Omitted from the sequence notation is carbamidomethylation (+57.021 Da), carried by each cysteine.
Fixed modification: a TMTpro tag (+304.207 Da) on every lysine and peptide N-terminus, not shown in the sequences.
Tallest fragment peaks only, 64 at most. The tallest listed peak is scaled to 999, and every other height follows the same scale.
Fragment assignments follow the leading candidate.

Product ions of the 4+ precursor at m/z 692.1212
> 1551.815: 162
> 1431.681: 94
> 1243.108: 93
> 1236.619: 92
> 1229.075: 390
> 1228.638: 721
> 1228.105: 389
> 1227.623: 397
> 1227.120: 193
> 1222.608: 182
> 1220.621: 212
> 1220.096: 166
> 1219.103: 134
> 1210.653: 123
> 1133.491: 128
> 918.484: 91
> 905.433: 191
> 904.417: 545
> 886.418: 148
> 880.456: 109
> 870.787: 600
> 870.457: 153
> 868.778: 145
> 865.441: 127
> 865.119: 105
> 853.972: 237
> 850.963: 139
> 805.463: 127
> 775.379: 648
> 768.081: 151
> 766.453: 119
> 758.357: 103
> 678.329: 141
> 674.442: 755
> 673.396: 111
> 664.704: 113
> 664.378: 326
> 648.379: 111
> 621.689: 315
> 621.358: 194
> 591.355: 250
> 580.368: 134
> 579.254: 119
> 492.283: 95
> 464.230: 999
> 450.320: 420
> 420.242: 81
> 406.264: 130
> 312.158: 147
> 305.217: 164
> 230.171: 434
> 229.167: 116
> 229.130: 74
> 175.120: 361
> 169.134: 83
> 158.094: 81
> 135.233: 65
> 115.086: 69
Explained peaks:
- y4, 464.23
- y7, 775.38
- y8, 904.42
- y1, 175.12
- b13 3+, 664.38
- b12 3+ isotope, 621.69
- b12 3+, 621.36
- cleaved tag, 305.22
- b16 3+, 768.08
- y8-H2O, 886.42
- int(PVD), 312.16
- y6, 678.33
- b1, 406.26
- y10, 1133.49
- y5, 579.25
- b4-NH3, 673.40
- y7-NH3, 758.36
- y1-NH3, 158.09
- y2-NH3, 229.13
Leading candidate: TAGRPGKENINDEPVDMSAR (prob. 0.90)
Error: +4.8 ppm
Explained intensity: 37%
Bond coverage: 8 of 19
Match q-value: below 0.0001
Source protein: Transcriptional repressor p66-beta (Gatad2b, Q8VHR5)
Location: 92-111
Taxon: Mus musculus
Neutral mass: 2764.456 Da
Residues whose order the peaks leave open: A2-I10, N11-D12, M17-A19

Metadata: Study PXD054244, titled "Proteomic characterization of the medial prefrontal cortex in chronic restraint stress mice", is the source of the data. The sample material stems from Mus musculus. Conditions of this sample: material: medial prefrontal cortex. The peptides result from digestion with trypsin. MS/MS acquired on Orbitrap Fusion Lumos.